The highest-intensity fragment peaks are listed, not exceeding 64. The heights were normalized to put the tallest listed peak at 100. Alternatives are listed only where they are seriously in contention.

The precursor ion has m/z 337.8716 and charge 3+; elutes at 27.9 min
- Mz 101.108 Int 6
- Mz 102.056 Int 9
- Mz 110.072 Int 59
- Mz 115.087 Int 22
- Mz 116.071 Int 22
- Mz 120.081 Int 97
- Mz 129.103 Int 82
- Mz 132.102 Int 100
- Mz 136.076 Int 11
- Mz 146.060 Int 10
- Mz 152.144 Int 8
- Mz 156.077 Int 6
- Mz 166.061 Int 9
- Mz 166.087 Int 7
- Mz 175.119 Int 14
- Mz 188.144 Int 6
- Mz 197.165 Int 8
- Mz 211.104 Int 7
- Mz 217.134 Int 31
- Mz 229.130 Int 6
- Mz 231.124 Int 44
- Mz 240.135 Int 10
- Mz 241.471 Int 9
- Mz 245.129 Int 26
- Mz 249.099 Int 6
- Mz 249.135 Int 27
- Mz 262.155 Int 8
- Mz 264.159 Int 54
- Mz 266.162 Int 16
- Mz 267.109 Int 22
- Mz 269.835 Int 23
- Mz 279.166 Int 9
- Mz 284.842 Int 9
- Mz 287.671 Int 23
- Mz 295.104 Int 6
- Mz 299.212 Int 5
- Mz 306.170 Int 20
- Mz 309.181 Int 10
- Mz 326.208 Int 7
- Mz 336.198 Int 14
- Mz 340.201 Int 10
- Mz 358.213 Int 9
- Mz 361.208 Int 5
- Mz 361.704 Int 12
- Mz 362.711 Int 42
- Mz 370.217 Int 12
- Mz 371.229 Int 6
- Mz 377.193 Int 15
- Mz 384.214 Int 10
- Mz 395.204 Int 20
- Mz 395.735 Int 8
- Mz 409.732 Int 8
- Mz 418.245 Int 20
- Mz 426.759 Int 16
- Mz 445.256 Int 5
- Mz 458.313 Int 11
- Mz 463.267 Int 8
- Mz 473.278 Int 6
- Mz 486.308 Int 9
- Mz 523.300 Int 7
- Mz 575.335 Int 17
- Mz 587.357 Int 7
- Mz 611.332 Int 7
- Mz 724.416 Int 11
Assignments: y1 (132.102), Imm-F (120.081), Imm-H (110.072), b2-NH3 (249.135), b3 (395.204), b2 (266.162), b3-H2O (377.193), b6(2+) (384.214), int. PFL (358.213), Imm-E (102.056), int. KPFL (486.308), b4(2+) (262.155), b4 (523.300), a1 (101.108)
Putative peptide: KHEKPFLL
Chance of being right: 0.99
Calculated mass: 1010.5913 Da; Mass error: +1.6 ppm

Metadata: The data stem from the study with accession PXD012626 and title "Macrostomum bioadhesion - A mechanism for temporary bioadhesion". The sample was prepared from Macrostomum lignano. Enzyme used for proteolysis: Lys-N. Mass spectrometer: Q Exactive. Fragmentation method: HCD.